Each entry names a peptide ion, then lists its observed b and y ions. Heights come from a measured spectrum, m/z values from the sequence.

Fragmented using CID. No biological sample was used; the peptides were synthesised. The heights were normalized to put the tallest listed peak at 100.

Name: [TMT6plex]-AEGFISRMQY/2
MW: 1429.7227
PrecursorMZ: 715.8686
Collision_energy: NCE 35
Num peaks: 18
301.207 7 b1+
430.250 13 b2+
472.737 2 y7++
487.271 5 b3+
495.782 17 b7++
561.302 8 b8++
597.281 3 y4+
625.332 42 b9++
634.340 100 b4+
684.313 8 y5+
747.424 20 b5+
797.397 5 y6+
834.456 6 b6+
944.466 3 y7+
990.557 1 b7+
1001.487 26 y8+
1121.598 1 b8+
1130.530 11 y9+

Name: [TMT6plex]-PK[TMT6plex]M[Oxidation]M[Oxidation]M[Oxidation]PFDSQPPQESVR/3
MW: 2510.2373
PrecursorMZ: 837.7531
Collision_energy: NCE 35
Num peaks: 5
742.871 71 b8++
786.387 86 b9++
812.426 100 y7+
850.417 29 b10++
1027.517 86 y9+

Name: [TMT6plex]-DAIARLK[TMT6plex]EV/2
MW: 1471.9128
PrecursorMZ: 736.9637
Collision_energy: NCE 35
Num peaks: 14
345.197 7 b1+
416.234 3 b2+
529.318 4 b3+
564.869 100 y8++
600.355 4 b4+
604.387 4 y3+
613.903 9 b7++
678.424 44 b8++
717.471 4 y4+
756.457 2 b5+
873.572 1 y5+
944.609 2 y6+
1057.693 2 y7+
1128.730 5 y8+

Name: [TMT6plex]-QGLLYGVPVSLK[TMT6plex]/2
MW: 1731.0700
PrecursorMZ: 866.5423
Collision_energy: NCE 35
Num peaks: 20
358.229 8 b1+
376.276 13 y1+
415.250 11 b2+
489.360 6 y2+
528.334 30 b3+
576.392 18 y3+
641.418 36 b4+
675.460 2 y4+
772.513 100 y5+
804.482 34 b5+
871.581 3 y6+
928.603 33 y7+
960.572 63 b7+
1091.666 28 y8+
1156.693 8 b9+
1204.750 15 y9+
1243.725 3 b10+
1317.834 2 y10+
1356.809 4 b11+
1374.856 10 y11+

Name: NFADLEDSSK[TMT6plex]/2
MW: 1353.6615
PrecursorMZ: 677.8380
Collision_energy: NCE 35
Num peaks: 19
262.119 21 b2+
333.156 19 b3+
376.276 64 y1+
448.183 25 b4+
454.250 2 y6++
463.308 67 y2+
547.282 14 y8++
550.340 56 y3+
561.267 42 b5+
620.817 8 y9++
665.367 84 y4+
690.309 28 b6+
794.409 100 y5+
805.336 25 b7+
892.368 21 b8+
907.493 39 y6+
979.400 16 b9+
1022.520 46 y7+
1093.557 34 y8+

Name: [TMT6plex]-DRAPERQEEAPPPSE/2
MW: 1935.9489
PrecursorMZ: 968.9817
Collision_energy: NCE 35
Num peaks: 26
332.145 4 y3+
345.197 3 b1+
429.198 17 y4+
501.298 4 b2+
526.251 27 y5+
541.799 1 b7++
572.335 2 b3+
597.288 9 y6+
606.320 5 b8++
670.841 13 b9++
706.360 8 b10++
754.886 5 b11++
796.887 100 y14++
798.431 16 b5+
803.413 3 b12++
851.939 3 b13++
895.455 13 b14++
954.532 4 b6+
1082.590 2 b7+
1139.533 14 y10+
1211.633 3 b8+
1340.676 5 b9+
1365.628 7 y12+
1411.713 11 b10+
1436.665 7 y13+
1592.766 2 y14+

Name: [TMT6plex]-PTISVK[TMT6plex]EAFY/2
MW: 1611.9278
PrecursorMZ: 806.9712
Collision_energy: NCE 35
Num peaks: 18
400.187 3 y3+
428.271 10 b2+
529.229 2 y4+
541.355 9 b3+
542.860 13 b6++
593.339 10 y8++
607.381 39 b7++
628.387 15 b4+
642.900 76 b8++
643.863 8 y9++
716.434 100 b9++
727.455 7 b5+
886.487 12 y5+
985.556 7 y6+
1072.588 25 y7+
1084.713 1 b6+
1185.672 6 y8+
1286.719 4 y9+

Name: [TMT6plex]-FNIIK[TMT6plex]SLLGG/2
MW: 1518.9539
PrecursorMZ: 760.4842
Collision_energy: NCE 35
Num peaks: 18
377.239 13 b1+
491.282 11 b2+
515.347 3 y8++
537.857 24 b5++
572.369 9 y9++
581.373 74 b6++
604.366 12 b3+
637.915 100 b7++
694.458 69 b8++
717.450 11 b4+
722.968 37 b9++
803.519 13 y6+
916.603 12 y7+
1029.687 5 y8+
1074.708 2 b5+
1143.730 18 y9+
1161.740 2 b6+
1274.824 1 b7+